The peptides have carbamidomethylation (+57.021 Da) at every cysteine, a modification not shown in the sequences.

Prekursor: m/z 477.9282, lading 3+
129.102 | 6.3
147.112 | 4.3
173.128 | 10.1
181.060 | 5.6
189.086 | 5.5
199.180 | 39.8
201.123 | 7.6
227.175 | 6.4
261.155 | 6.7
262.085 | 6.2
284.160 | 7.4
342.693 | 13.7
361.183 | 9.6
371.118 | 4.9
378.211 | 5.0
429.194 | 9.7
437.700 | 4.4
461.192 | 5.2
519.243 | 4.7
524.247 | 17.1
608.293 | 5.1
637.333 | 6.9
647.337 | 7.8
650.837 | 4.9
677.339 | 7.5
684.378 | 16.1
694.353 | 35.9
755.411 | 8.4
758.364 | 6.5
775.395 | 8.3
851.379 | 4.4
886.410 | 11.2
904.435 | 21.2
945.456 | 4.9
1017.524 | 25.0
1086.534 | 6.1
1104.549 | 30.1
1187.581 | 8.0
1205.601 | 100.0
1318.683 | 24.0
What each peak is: y1 +K (147.112), y2 +N (261.155), y4 +EE (519.243), y5 +K (647.337), y6 +Q (775.395), y7 +E (904.435), y8 +I (1017.524), y9 +S (1104.549), y10 +T (1205.601), y11 +I (1318.683), b2 +II (227.175), y1-H2O (129.102), y6-NH3 (758.364), y9-H2O (1086.534), y10-H2O (1187.581), y11-H2O++ (650.837), a2 (199.180), SI-CO internal (173.128), TS internal (189.086), SI internal (201.123)
Peptide call: IITSIEQKEENK
Conf.: very high, 99%
Modifications: none; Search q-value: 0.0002; Residues whose order the peaks leave open: none
Likely also present: NM[Oxidation]GLYGER (2+), giving b2 (262.085), y3 (361.183), y4 (524.247), y5 (637.333), y6 (694.353)

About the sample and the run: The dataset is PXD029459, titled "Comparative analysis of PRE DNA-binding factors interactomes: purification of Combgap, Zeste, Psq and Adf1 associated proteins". Taxon: Drosophila melanogaster. Affinity purification coupled to mass spectrometry was used to identify proteins associated with four Polycomb Response Element DNA-binding factors (Combgap, Psq, Zeste and Adf1) in Drosophila. Nuclear extracts from S2 cells were immunoprecipitated with polyclonal antibodies against each factor or with non-immune rabbit IgG as a control, each in triplicate. Experimental condition: strain: S2 cells; material: nuclear extract; extract: immunoprecipitation eluate. Digestion was done with trypsin. The peptides were measured on Orbitrap Fusion Lumos.